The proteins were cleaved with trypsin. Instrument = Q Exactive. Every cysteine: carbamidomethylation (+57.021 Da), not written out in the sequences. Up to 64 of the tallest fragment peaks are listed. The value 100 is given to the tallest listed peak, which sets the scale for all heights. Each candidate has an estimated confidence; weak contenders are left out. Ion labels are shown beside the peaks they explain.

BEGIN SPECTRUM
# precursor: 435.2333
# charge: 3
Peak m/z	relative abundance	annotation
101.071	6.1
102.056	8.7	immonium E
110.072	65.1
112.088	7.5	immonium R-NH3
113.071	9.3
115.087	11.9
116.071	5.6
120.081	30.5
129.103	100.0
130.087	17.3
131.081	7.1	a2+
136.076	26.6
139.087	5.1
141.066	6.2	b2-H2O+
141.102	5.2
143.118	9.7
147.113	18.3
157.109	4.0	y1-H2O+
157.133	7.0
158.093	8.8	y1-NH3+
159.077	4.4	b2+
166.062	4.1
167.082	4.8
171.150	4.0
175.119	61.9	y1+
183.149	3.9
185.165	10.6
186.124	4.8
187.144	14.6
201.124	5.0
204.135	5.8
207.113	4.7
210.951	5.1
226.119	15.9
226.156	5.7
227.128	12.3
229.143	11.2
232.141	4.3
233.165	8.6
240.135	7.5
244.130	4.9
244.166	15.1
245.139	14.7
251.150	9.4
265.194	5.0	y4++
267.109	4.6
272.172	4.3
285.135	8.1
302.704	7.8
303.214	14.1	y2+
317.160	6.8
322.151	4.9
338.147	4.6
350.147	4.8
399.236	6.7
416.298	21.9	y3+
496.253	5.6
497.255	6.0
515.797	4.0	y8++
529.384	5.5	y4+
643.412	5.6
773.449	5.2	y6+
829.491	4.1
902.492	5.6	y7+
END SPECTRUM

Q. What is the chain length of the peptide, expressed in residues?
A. Residue count: 11.

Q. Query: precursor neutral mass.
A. The value is 1302.678 Da, the product of (m/z − 1.00728) and 3.

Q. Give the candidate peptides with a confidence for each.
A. GTDKEEDILKR (confidence 0.99)